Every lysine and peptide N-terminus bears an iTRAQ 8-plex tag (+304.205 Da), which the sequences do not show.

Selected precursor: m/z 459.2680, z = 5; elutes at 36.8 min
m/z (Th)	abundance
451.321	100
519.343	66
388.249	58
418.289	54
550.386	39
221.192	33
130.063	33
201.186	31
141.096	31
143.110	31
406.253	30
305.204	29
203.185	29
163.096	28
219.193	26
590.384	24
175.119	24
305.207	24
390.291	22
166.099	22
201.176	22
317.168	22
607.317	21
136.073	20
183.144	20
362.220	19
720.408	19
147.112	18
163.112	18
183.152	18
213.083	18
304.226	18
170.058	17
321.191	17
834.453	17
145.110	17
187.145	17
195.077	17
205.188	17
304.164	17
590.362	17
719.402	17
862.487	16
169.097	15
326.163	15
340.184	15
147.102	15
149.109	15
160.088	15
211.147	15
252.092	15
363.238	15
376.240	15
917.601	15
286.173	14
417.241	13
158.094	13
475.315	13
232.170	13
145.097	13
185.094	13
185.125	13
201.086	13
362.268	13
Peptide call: TLAENAGLDPIETLVK, 90%
Modifications: only the fixed ones | Monoisotopic mass: 2291.3198 Da | Explained intensity: 18% | Protein's organism: Thermococcus eurythermalis | Precursor neutral mass: 2291.304 Da | Stretches of unproven order: E4-L14
Annotation: b1 (406.253), y1 (451.321), b2 (519.343), y2 (550.386), b3 (590.384)

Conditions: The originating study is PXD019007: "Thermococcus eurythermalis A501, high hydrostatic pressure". Species: Thermococcus eurythermalis. Sample details: strain: A501; material: cells; medium: Thermococcales rich medium; genome: CP008887-CP008888. Digestion: trypsin. Which instrument? TripleTOF 5600.